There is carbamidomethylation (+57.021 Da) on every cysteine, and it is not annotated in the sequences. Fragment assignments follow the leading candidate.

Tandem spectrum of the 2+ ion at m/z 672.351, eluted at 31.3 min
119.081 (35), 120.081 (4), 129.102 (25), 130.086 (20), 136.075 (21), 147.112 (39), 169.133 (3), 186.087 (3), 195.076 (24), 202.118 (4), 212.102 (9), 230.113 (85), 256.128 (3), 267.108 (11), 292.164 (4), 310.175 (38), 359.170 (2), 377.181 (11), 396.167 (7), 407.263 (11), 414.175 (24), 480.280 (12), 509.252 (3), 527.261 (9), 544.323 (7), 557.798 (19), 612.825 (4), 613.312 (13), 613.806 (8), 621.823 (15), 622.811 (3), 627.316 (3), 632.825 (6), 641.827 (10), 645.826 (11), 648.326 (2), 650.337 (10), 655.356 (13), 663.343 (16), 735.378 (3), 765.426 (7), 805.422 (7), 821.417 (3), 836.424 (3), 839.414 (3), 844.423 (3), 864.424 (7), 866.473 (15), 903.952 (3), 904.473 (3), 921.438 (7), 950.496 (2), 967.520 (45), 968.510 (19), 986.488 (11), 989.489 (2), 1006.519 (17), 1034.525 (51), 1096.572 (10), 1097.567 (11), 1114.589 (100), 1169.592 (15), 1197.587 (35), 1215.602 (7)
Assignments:
Imm-F	120.081
y1-H2O	129.102
y1-NH3	130.086
Imm-Y	136.075
y1	147.112
a2	202.118
b2-H2O	212.102
b2	230.113
y2-H2O	292.164
y2	310.175
b3-H2O	359.170
b3	377.181
y4	480.280
b9-NH3²⁺	509.252
y9²⁺	557.798
y10-H2O²⁺	612.825
y10-NH3²⁺	613.312
y10²⁺	621.823
precursor-H2O²⁺	663.343
b6	735.378
y6	765.426
a7	836.424
b7	864.424
y7	866.473
b8	921.438
y8-NH3	950.496
y8	967.520
b9	1034.525
y9-H2O	1096.572
y9-NH3	1097.567
y9	1114.589
a10	1169.592
b10	1197.587
Possible identities:
1) TQFTTREGLYK (99%)
Mods: none
Calculated mass: 1342.6881 Da
Source protein: WD repeat-containing protein 20 (WDR20, Q8TBZ3)
Residues: 15-25
Protein's organism: Homo sapiens
Measured neutral mass: 1342.687 Da
Order taken from the database: none

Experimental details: The biological material was derived from Homo sapiens. Enzyme: trypsin. How were the ions fragmented? By HCD.